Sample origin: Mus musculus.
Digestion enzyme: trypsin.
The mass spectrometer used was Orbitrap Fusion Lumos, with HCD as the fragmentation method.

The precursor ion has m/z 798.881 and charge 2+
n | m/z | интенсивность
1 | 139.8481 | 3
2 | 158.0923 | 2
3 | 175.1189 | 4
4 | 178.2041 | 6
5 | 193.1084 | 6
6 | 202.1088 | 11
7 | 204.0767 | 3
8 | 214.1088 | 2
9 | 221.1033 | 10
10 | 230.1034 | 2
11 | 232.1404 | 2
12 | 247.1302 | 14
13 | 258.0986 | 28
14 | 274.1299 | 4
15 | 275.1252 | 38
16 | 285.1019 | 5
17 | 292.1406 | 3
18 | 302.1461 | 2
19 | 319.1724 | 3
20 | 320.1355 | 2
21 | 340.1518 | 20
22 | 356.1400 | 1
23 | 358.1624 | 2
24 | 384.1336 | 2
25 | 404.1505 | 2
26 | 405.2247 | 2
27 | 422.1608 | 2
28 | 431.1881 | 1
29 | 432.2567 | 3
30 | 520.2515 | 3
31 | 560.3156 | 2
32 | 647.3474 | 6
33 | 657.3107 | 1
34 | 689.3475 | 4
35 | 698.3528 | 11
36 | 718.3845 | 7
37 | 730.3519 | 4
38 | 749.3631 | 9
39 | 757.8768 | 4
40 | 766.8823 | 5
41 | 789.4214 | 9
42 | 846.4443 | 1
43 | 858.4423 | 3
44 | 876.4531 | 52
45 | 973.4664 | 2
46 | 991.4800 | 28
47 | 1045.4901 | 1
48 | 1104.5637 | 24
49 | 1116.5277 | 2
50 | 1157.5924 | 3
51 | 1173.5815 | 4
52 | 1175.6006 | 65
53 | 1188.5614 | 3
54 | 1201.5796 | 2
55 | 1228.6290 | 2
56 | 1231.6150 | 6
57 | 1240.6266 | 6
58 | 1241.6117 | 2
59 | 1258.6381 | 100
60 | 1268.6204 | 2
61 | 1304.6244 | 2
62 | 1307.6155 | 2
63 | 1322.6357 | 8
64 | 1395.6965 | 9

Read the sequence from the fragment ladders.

The precursor has m/z 798.881 and charge 2+, which gives a neutral mass of 1595.747 Da.

Starting from water plus a proton (19.018), the y series reads from the C-terminus:
y1 175.1189: +156.1011 = R
y2 232.1404: +57.0215 = G
y3 319.1724: +87.0320 = S
y4 432.2567: +113.0843 = L/I
y5 560.3156: +128.0589 = Q
y6 647.3474: +87.0318 = S
y7 718.3845: +71.0371 = A
y8 789.4214: +71.0369 = A
y9 876.4531: +87.0317 = S
y10 991.4800: +115.0269 = D
y11 1104.5637: +113.0837 = L/I
y12 1175.6006: +71.0369 = A
y13 1322.6357: +147.0351 = M(+15.99)
Subtracting the last y ion from MH+: 274.12 = a gap consistent with H + H

b series, read from the N-terminus, starting from a proton (1.007):
b2 275.1252: +274.1179 = a gap consistent with H + H
b3 422.1608: +147.0356 = M(+15.99)

So far the sequence reads <gap 274.1179>M[Oxidation]ALDSAASQLSGR, with masses in place of the unread parts. L stands for leucine or isoleucine, which have the same mass.

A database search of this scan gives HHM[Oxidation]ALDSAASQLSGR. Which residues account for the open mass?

274.1179 = HH (calculated 274.118)
Calculated mass 1595.747 Da; observed 1595.747 Da.

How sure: high
Peak identities:
- y1-NH3, 158.0923
- y1, 175.1189
- y2, 232.1404
- a2, 247.1302
- b2, 275.1252
- int. HM[Oxidation], 285.1019
- y3-NH3, 302.1461
- y3, 319.1724
- int. HM[Oxidation]A, 356.1400
- b3-CH4SO, 358.1624
- b3-H2O, 404.1505
- b3, 422.1608
- b8-H2O^2, 431.1881
- y4, 432.2567
- y5, 560.3156
- y6, 647.3474
- b6-CH4SO, 657.3107
- y14-CH4SO^2, 698.3528
- y7, 718.3845
- y14^2, 730.3519
- p-CH4SO^2, 766.8823
- y8, 789.4214
- y9-H2O, 858.4423
- y9, 876.4531
- y10-H2O, 973.4664
- y10, 991.4800
- y11, 1104.5637
- y12-H2O, 1157.5924
- y12, 1175.6006
- y13-CH4SO, 1258.6381
- y13-H2O, 1304.6244
- y13, 1322.6357
- y14-CH4SO, 1395.6965